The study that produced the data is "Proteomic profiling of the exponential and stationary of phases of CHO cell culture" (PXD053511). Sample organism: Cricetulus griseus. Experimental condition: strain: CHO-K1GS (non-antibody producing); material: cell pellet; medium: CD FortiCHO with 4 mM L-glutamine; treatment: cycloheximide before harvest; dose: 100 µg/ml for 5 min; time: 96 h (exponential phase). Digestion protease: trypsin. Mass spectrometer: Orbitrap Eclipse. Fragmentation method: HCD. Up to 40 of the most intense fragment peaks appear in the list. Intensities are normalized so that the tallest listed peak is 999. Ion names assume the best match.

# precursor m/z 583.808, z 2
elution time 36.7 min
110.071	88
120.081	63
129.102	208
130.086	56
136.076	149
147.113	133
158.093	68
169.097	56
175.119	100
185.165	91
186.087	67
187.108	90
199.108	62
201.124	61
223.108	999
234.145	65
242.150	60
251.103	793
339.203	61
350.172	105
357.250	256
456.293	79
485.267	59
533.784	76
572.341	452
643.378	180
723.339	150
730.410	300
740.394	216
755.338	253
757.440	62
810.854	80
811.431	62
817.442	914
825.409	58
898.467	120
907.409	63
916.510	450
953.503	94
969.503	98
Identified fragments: 129.102 (y1-18), 130.086 (y1-17), 136.076 (immonium Y), 147.113 (y1), 169.097 (internal AP), 187.108 (internal VS), 201.124 (internal LS), 223.108 (a2), 234.145 (y2), 242.150 (internal AGL), 251.103 (b2), 339.203 (internal PAGL), 350.172 (b3), 572.341 (y6), 643.378 (y7), 730.410 (y8), 817.442 (y9), 916.510 (y10)
Top hit: SYVSSAPAGLSK (very strong, 99%)
PTMs: none; Elemental formula: C51H83N13O18; Bonds covered: 7 of 11; Species: Cricetulus griseus; Neutral mass: 1165.601 Da; Order not shown by the fragments: S1-Y2, P7-L10